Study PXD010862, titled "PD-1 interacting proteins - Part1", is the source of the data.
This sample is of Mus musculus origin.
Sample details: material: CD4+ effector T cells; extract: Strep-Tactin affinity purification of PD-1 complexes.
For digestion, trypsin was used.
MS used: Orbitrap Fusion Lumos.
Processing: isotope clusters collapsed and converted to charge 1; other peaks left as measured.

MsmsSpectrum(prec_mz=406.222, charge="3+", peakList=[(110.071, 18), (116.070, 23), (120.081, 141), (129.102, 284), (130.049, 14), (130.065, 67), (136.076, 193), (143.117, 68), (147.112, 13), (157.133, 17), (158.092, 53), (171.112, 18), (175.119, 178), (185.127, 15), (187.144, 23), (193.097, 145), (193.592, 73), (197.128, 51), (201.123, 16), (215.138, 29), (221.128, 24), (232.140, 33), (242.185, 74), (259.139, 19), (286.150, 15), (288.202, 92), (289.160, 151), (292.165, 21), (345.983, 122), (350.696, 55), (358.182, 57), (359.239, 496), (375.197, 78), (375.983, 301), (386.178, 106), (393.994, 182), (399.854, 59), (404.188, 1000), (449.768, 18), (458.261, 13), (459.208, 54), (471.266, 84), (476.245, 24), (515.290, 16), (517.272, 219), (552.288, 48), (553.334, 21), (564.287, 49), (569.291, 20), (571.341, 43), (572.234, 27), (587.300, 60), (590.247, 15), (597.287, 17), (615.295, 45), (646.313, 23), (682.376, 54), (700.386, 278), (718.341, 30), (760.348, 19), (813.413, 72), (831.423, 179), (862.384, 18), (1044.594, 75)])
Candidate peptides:
#1 LKLSEELS[+27.9949]GGR, probability 90%
Monoisotopic mass: 1215.6459 Da | Matched intensity: 43% | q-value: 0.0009 | Protein: Actin-related protein 3 (Actr3, Q99JY9) | Residues: 347-357 | Species: Mus musculus | Stretches of unproven order: S4-E5
Assignments:
| m/z | ion |
|---|---|
| 158.092 | y1-NH3 |
| 175.119 | y1 |
| 193.592 | y4-H2O²⁺ |
| 201.123 | internal LS |
| 232.140 | y2 |
| 242.185 | b2 |
| 259.139 | y5²⁺ |
| 289.160 | y3 |
| 350.696 | b6²⁺ |
| 386.178 | y4-H2O |
| 404.188 | y4 |
| 458.261 | internal KLSE |
| 459.208 | internal LSEE |
| 517.272 | y5 |
| 552.288 | y10²⁺ |
| 553.334 | b5-H2O |
| 571.341 | b5 |
| 646.313 | y6 |
| 682.376 | b6-H2O |
| 700.386 | b6 |
| 862.384 | y8 |